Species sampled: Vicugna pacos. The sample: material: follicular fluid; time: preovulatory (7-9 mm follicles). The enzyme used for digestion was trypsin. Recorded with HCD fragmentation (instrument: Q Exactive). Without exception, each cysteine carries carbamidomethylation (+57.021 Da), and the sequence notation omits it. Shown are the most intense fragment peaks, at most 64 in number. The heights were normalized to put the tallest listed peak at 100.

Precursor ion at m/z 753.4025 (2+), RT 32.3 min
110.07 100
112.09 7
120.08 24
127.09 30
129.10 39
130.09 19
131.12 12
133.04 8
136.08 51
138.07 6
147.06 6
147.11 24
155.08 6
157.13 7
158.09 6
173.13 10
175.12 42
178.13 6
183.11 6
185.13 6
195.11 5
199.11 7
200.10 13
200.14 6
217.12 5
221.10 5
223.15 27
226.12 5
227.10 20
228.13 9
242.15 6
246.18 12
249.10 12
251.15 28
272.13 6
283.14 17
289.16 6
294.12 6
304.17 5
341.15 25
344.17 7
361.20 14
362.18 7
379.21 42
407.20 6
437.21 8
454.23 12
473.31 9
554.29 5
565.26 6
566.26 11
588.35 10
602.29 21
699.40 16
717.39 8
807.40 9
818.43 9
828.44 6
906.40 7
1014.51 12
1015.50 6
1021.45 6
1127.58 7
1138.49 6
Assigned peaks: y1 = 147.11, y2 = 246.18, y4 = 473.31, y6 = 699.40, y7 = 828.44, y9 = 1014.51, b2 = 242.15, b3 = 379.21, b7 = 807.40, y1-H2O = 129.10, y1-NH3 = 130.09, b3-H2O = 361.20, b3-NH3 = 362.18, b10-H2O²⁺ = 565.26, int(PQ[+0.9840]N) = 341.15, int(PQ[+0.9840]NL) = 454.23, Imm-H = 110.07
Potential peptides: {"LQHLADEPQ[+0.9840]NLVK": "95%"}
Modifications: deamidation on Q9; Formula: C66H108N18O22; Monoisotopic mass: 1504.7886 Da; Error: +1.3 ppm; Matched intensity: 40%; Bond coverage: 8 of 12; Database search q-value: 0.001; Protein match: Albumin (ALB, A0A6I9IHM8); Organism: Vicugna pacos; Observed mass: 1504.790 Da; Stretches of unproven order: L1-Q2, A5-D6, P8-Q9, N10-L11